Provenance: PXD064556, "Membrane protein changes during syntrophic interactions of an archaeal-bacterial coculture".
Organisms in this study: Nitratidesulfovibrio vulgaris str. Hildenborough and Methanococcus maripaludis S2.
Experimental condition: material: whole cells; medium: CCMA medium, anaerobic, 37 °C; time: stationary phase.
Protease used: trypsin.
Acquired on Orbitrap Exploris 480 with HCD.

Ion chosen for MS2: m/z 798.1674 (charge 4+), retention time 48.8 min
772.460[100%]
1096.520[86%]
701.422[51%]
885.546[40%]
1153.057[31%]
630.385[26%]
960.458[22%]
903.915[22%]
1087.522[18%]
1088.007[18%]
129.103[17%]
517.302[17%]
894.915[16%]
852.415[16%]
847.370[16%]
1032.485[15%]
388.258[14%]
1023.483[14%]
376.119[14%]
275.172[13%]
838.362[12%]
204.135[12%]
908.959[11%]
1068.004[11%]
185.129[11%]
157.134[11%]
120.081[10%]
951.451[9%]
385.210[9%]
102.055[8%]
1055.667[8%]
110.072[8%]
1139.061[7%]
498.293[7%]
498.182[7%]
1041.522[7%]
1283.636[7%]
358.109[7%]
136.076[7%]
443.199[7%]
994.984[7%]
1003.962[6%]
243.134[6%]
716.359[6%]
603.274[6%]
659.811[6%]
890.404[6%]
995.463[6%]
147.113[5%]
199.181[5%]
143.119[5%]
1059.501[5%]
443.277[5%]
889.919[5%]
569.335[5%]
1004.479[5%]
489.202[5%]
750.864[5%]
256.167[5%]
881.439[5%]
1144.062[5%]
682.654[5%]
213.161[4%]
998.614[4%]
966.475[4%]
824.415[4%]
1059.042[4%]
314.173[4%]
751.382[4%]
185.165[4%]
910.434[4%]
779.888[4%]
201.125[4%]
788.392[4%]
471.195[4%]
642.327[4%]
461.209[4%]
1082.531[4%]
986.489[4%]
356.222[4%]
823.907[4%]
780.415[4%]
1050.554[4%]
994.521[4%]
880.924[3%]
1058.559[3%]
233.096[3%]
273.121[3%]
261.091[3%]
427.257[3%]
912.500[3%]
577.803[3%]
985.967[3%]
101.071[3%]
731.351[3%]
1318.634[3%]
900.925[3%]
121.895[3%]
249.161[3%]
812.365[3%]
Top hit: EMDIPVFHDDQHGTAIISGAGLIAALELAGK, probability 99%
Modifications: none | Chemical formula: C141H225N37O45S | Theoretical neutral mass: 3188.6176 Da | Matched intensity: 73% | Bond coverage: 19 of 30 | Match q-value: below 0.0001 | From protein: NADP-dependent malic enzyme-related protein (DVU_0414, Q72F04) | Residues whose order the peaks leave open: E1-M2, P5-A15
Labelled peaks:
* 772.460 = y8
* 1096.520 = b21^2
* 701.422 = y7
* 885.546 = y9
* 1153.057 = b22^2
* 630.385 = y6
* 960.458 = b17^2
* 903.915 = b16^2
* 1088.007 = b21-17^2
* 129.103 = y1-18
* 517.302 = y5
* 894.915 = b16-18^2
* 847.370 = b15^2
* 1032.485 = b19^2
* 388.258 = y4
* 1023.483 = b19-18^2
* 376.119 = b3
* 275.172 = y3
* 838.362 = b15-18^2
* 204.135 = y2
* 1068.004 = b20^2
* 185.129 = internal-AI
* 157.134 = internal-AI-28
* 120.081 = immonium F
* 951.451 = b8-18
* 385.210 = internal-AALE
* 102.055 = a1
* 110.072 = immonium H
* 358.109 = b3-18
* 1003.962 = b18^2
* 243.134 = internal-LE
* 995.463 = b18-17^2
* 147.113 = y1
* 1059.501 = b20-17^2
* 443.277 = y9^2
* 489.202 = b4
* 256.167 = internal-IAA
* 1144.062 = b22-18^2
* 314.173 = internal-ALE
* 201.125 = internal-IS
* 471.195 = b4-18
* 461.209 = a4
* 356.222 = internal-LEL
* 233.096 = a2
* 273.121 = internal-SGAG
* 261.091 = b2
* 427.257 = internal-ALEL
* 101.071 = immonium Q
* 731.351 = b21^3